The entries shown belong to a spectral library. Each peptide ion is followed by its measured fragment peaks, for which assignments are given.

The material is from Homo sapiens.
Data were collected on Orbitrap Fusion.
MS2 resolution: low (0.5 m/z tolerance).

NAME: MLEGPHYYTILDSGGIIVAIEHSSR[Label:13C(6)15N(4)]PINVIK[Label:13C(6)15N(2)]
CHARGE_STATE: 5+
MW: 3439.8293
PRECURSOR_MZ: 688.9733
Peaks
  m_z 157.0 | abundance 2531
  m_z 172.0 | abundance 1234
  m_z 173.1 | abundance 1252
  m_z 175.1 | abundance 1695
  m_z 185.1 | abundance 3589
  m_z 187.1 | abundance 1446
  m_z 199.2 | abundance 2084
  m_z 201.1 | abundance 1299
  m_z 202.2 | abundance 1095
  m_z 203.1 | abundance 1377
  m_z 213.1 | abundance 1950
  m_z 215.1 | abundance 1163
  m_z 217.1 | abundance 5205 | ann a2
  m_z 227.1 | abundance 1185 | ann b2-H2O
  m_z 228.2 | abundance 1102
  m_z 229.1 | abundance 1440
  m_z 242.1 | abundance 1330
  m_z 243.1 | abundance 1226
  m_z 245.1 | abundance 1144 | ann b2
  m_z 268.1 | abundance 1357 | ann y2
  m_z 284.1 | abundance 1811
  m_z 287.1 | abundance 1125
  m_z 298.1 | abundance 1714
  m_z 299.1 | abundance 1214
  m_z 317.1 | abundance 1123
  m_z 341.2 | abundance 1293
  m_z 342.2 | abundance 1476
  m_z 343.3 | abundance 1029
  m_z 402.1 | abundance 1091
  m_z 412.9 | abundance 1086
  m_z 430.3 | abundance 1605
  m_z 458.4 | abundance 1069
  m_z 527.7 | abundance 1306
  m_z 543.3 | abundance 1175
  m_z 558.3 | abundance 1256
  m_z 580.3 | abundance 1073
  m_z 584.7 | abundance 2344
  m_z 594.0 | abundance 1094
  m_z 607.7 | abundance 1589
  m_z 608.4 | abundance 2472
  m_z 642.3 | abundance 1173
  m_z 649.3 | abundance 1362
  m_z 657.6 | abundance 2429
  m_z 658.6 | abundance 1030
  m_z 664.4 | abundance 2186
  m_z 701.3 | abundance 1395
  m_z 705.8 | abundance 2220
  m_z 706.8 | abundance 1900
  m_z 710.3 | abundance 1969
  m_z 713.6 | abundance 1222
  m_z 714.4 | abundance 1710
  m_z 715.1 | abundance 1203
  m_z 725.4 | abundance 1127
  m_z 741.5 | abundance 7690 | ann y13(2+)
  m_z 742.6 | abundance 3017
  m_z 770.5 | abundance 1301
  m_z 782.4 | abundance 1446
  m_z 787.1 | abundance 1233
  m_z 791.2 | abundance 9999 | ann y14(2+)
  m_z 792.3 | abundance 2824
  m_z 809.7 | abundance 1603
  m_z 814.1 | abundance 1368
  m_z 838.1 | abundance 1070
  m_z 839.6 | abundance 1543
  m_z 846.6 | abundance 1640
  m_z 847.7 | abundance 8529 | ann y15(2+)
  m_z 848.6 | abundance 2710
  m_z 857.4 | abundance 1317 | ann y7
  m_z 872.5 | abundance 1279
  m_z 876.5 | abundance 1153
  m_z 904.7 | abundance 1230
  m_z 921.4 | abundance 1030
  m_z 923.3 | abundance 1366
  m_z 933.2 | abundance 1872
  m_z 943.3 | abundance 1181
  m_z 950.4 | abundance 1296
  m_z 960.9 | abundance 1205
  m_z 961.6 | abundance 2529
  m_z 971.7 | abundance 1092
  m_z 991.4 | abundance 1097 | ann b8
  m_z 1005.1 | abundance 2468
  m_z 1031.6 | abundance 1335 | ann y9
  m_z 1035.5 | abundance 1593
  m_z 1061.8 | abundance 1417
  m_z 1062.8 | abundance 1390
  m_z 1066.5 | abundance 1260
  m_z 1074.5 | abundance 2269 | ann b9-H2O
  m_z 1075.4 | abundance 1948 | ann b9-H2O iso1
  m_z 1092.4 | abundance 2145 | ann b9
  m_z 1093.4 | abundance 1296 | ann b9 iso1
  m_z 1168.7 | abundance 1745 | ann y10
  m_z 1179.6 | abundance 1238
  m_z 1180.6 | abundance 1091
  m_z 1187.5 | abundance 1063
  m_z 1188.5 | abundance 1164
  m_z 1189.5 | abundance 1930
  m_z 1205.5 | abundance 1402 | ann b10 or b22(2+)
  m_z 1206.5 | abundance 1722
  m_z 1292.8 | abundance 2085 | ann b24(2+)
  m_z 1297.7 | abundance 1273 | ann y11
END
Confidence: 0.99

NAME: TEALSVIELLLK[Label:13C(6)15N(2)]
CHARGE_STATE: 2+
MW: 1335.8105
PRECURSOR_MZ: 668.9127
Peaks
  m_z 120.1 | abundance 1766
  m_z 136.1 | abundance 1072
  m_z 137.1 | abundance 1048
  m_z 140.0 | abundance 1493
  m_z 155.0 | abundance 1048 | ann y1
  m_z 157.1 | abundance 1377
  m_z 159.0 | abundance 1055
  m_z 167.9 | abundance 611
  m_z 173.1 | abundance 472
  m_z 175.0 | abundance 632
  m_z 183.1 | abundance 562
  m_z 185.1 | abundance 2878
  m_z 187.1 | abundance 728
  m_z 199.1 | abundance 1457
  m_z 201.1 | abundance 807
  m_z 203.1 | abundance 6694 | ann a2
  m_z 204.1 | abundance 926
  m_z 211.1 | abundance 500
  m_z 213.1 | abundance 868 | ann b2-H2O
  m_z 223.1 | abundance 542
  m_z 227.2 | abundance 1922
  m_z 228.1 | abundance 479
  m_z 231.1 | abundance 9999 | ann b2
  m_z 232.1 | abundance 1305
  m_z 233.0 | abundance 527
  m_z 242.0 | abundance 767
  m_z 243.1 | abundance 1214
  m_z 249.1 | abundance 2536
  m_z 260.1 | abundance 499
  m_z 268.2 | abundance 1688 | ann y2
  m_z 272.1 | abundance 567
  m_z 276.2 | abundance 616
  m_z 277.1 | abundance 7172
  m_z 278.1 | abundance 1393
  m_z 279.1 | abundance 985
  m_z 282.2 | abundance 536
  m_z 284.1 | abundance 737 | ann b3-H2O
  m_z 285.1 | abundance 478
  m_z 300.2 | abundance 609
  m_z 302.1 | abundance 7328 | ann b3
  m_z 303.1 | abundance 1716
  m_z 312.1 | abundance 481
  m_z 342.1 | abundance 936
  m_z 345.2 | abundance 757
  m_z 353.1 | abundance 598
  m_z 354.3 | abundance 470
  m_z 356.1 | abundance 1455
  m_z 357.2 | abundance 615
  m_z 371.1 | abundance 981
  m_z 372.1 | abundance 602
  m_z 373.2 | abundance 569
  m_z 381.2 | abundance 1365 | ann y3
  m_z 382.3 | abundance 481 | ann y3 iso1
  m_z 383.2 | abundance 573
  m_z 387.1 | abundance 835 | ann a4
  m_z 389.3 | abundance 698
  m_z 390.2 | abundance 2910
  m_z 391.3 | abundance 796
  m_z 399.1 | abundance 565
  m_z 411.1 | abundance 617
  m_z 413.3 | abundance 565
  m_z 415.2 | abundance 546 | ann b4
  m_z 429.2 | abundance 1258
  m_z 441.2 | abundance 521
  m_z 455.1 | abundance 900
  m_z 469.3 | abundance 887
  m_z 470.2 | abundance 941
  m_z 484.2 | abundance 539 | ann b5-H2O
  m_z 494.3 | abundance 2119 | ann y4
  m_z 495.4 | abundance 483 | ann y4 iso1
  m_z 497.2 | abundance 536
  m_z 500.2 | abundance 483
  m_z 514.3 | abundance 641
  m_z 524.3 | abundance 1409
  m_z 540.3 | abundance 523
  m_z 542.3 | abundance 1442
  m_z 543.2 | abundance 550
  m_z 568.3 | abundance 535
  m_z 595.3 | abundance 632
  m_z 610.4 | abundance 532
  m_z 613.3 | abundance 771
  m_z 623.4 | abundance 1485 | ann y5
  m_z 637.4 | abundance 1312
  m_z 638.3 | abundance 585
  m_z 655.4 | abundance 1531
  m_z 675.3 | abundance 598
  m_z 708.4 | abundance 1139
  m_z 726.4 | abundance 743
  m_z 736.5 | abundance 2563 | ann y6
  m_z 737.5 | abundance 783 | ann y6 iso1
  m_z 788.3 | abundance 665
  m_z 821.4 | abundance 630
  m_z 835.5 | abundance 2095 | ann y7
  m_z 836.5 | abundance 792 | ann y7 iso1
  m_z 922.6 | abundance 6533 | ann y8
  m_z 923.5 | abundance 2391 | ann y8 iso1
  m_z 1035.6 | abundance 2146 | ann y9
  m_z 1036.7 | abundance 1193 | ann y9 iso1
  m_z 1106.7 | abundance 3488 | ann y10
  m_z 1107.6 | abundance 2286 | ann y10 iso1
END
Confidence: 0.99

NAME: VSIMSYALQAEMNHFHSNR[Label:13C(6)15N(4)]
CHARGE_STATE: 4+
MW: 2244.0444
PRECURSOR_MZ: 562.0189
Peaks
  m_z 157.1 | abundance 7133
  m_z 158.1 | abundance 1420
  m_z 159.0 | abundance 2729 | ann a2
  m_z 169.1 | abundance 2364 | ann b2-H2O
  m_z 173.1 | abundance 4787
  m_z 185.1 | abundance 5458 | ann y1
  m_z 186.1 | abundance 1753
  m_z 187.1 | abundance 2942 | ann b2
  m_z 201.1 | abundance 3359
  m_z 217.2 | abundance 1822
  m_z 219.1 | abundance 1008
  m_z 221.1 | abundance 5195
  m_z 223.1 | abundance 1946
  m_z 235.1 | abundance 1515
  m_z 242.1 | abundance 1919
  m_z 249.1 | abundance 2549
  m_z 251.0 | abundance 1946
  m_z 252.1 | abundance 1344
  m_z 282.1 | abundance 2013 | ann b3-H2O or y2-NH3
  m_z 299.1 | abundance 1849 | ann y2
  m_z 314.1 | abundance 1061
  m_z 322.1 | abundance 2722
  m_z 332.1 | abundance 1285
  m_z 364.1 | abundance 1323
  m_z 382.2 | abundance 1155
  m_z 383.2 | abundance 1466
  m_z 386.2 | abundance 4807 | ann y3
  m_z 387.2 | abundance 1086 | ann y3 iso1
  m_z 401.1 | abundance 1128
  m_z 404.2 | abundance 2309 | ann y6(2+)
  m_z 435.1 | abundance 1401
  m_z 444.1 | abundance 1230
  m_z 449.3 | abundance 998
  m_z 453.2 | abundance 1149
  m_z 454.9 | abundance 2272
  m_z 461.2 | abundance 1937 | ann y7(2+) or y11(3+)
  m_z 499.4 | abundance 1164
  m_z 502.4 | abundance 1172
  m_z 505.2 | abundance 1141 | ann y4-H2O
  m_z 508.3 | abundance 3669
  m_z 509.3 | abundance 1251
  m_z 518.3 | abundance 1691 | ann b5
  m_z 522.2 | abundance 1064
  m_z 523.2 | abundance 7343 | ann y4
  m_z 524.2 | abundance 1450 | ann y4 iso1
  m_z 526.9 | abundance 2405 | ann y8(2+)
  m_z 544.0 | abundance 1046
  m_z 546.3 | abundance 1477
  m_z 552.9 | abundance 3086
  m_z 564.3 | abundance 1178
  m_z 573.5 | abundance 1069
  m_z 582.5 | abundance 2174
  m_z 583.3 | abundance 1334
  m_z 591.2 | abundance 2090 | ann y9(2+)
  m_z 592.0 | abundance 1116
  m_z 609.2 | abundance 1428
  m_z 617.5 | abundance 2280
  m_z 618.4 | abundance 2214
  m_z 626.6 | abundance 9999 | ann y10(2+)
  m_z 627.5 | abundance 4177
  m_z 635.3 | abundance 1290
  m_z 644.5 | abundance 2656
  m_z 666.4 | abundance 1080
  m_z 670.3 | abundance 5566 | ann y5
  m_z 671.3 | abundance 1482 | ann y5 iso1
  m_z 673.5 | abundance 3125
  m_z 674.3 | abundance 1609
  m_z 682.0 | abundance 7870
  m_z 682.9 | abundance 4218
  m_z 690.9 | abundance 2707 | ann y11(2+)
  m_z 691.8 | abundance 1003
  m_z 699.9 | abundance 1489
  m_z 711.4 | abundance 1673
  m_z 730.2 | abundance 1855
  m_z 746.3 | abundance 1012
  m_z 747.4 | abundance 4399 | ann y12(2+)
  m_z 748.4 | abundance 1509
  m_z 750.5 | abundance 2016
  m_z 752.2 | abundance 1283
  m_z 774.6 | abundance 982
  m_z 782.9 | abundance 3200 | ann y13(2+)
  m_z 807.3 | abundance 3664 | ann y6
  m_z 808.4 | abundance 1299 | ann y6 iso1
  m_z 843.5 | abundance 1100
  m_z 864.5 | abundance 1323 | ann y14(2+)
  m_z 874.4 | abundance 1535
  m_z 908.2 | abundance 1745 | ann y15(2+)
  m_z 921.4 | abundance 2627 | ann y7
  m_z 973.6 | abundance 1084 | ann y16(2+)
  m_z 1003.5 | abundance 1837
  m_z 1004.5 | abundance 1198
  m_z 1052.4 | abundance 3034 | ann y8
  m_z 1053.4 | abundance 976 | ann y8 iso1
  m_z 1104.5 | abundance 2827
  m_z 1105.5 | abundance 1257
  m_z 1181.4 | abundance 2131 | ann y9
  m_z 1182.4 | abundance 1326 | ann y9 iso1
  m_z 1251.6 | abundance 1950
  m_z 1252.5 | abundance 4033 | ann y10
  m_z 1253.5 | abundance 1855 | ann y10 iso1
END
Confidence: 0.99